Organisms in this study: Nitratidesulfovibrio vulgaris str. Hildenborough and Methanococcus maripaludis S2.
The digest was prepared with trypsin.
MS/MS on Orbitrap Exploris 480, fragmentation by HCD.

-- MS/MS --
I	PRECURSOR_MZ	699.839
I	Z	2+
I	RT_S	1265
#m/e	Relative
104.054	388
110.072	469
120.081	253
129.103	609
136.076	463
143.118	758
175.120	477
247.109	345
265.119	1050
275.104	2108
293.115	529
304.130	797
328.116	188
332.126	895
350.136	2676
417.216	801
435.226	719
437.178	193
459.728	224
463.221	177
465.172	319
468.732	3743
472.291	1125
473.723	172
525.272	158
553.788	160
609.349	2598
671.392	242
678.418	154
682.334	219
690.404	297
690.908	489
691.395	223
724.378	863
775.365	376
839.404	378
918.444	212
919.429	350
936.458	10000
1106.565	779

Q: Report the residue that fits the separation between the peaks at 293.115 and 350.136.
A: The gap comes to 57.021. The residue that fits is glycine (G), residue mass 57.021.

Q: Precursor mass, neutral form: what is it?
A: First m/z − 1.00728, then × 2: 1397.663 Da.

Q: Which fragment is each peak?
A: y1 (175.120) | y4 (472.291) | y5 (609.349) | y6 (724.378) | y7 (839.404) | y8 (936.458) | y8++ (468.732) | y9++ (525.272) | y10 (1106.565) | y10++ (553.788) | b2 (293.115) | b3 (350.136) | b4 (463.221) | y8-H2O (918.444) | y8-NH3 (919.429) | y8-H2O++ (459.728) | b2-H2O (275.104) | b3-H2O (332.126) | a2 (265.119) | a4 (435.226) | int(PDD) (328.116) | int(DHPS) (437.178) | int(PDDH) (465.172) | imm(H) (110.072) | imm(Y) (136.076)

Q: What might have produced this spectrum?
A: EYGIPDDHPSLR (prob. 99%)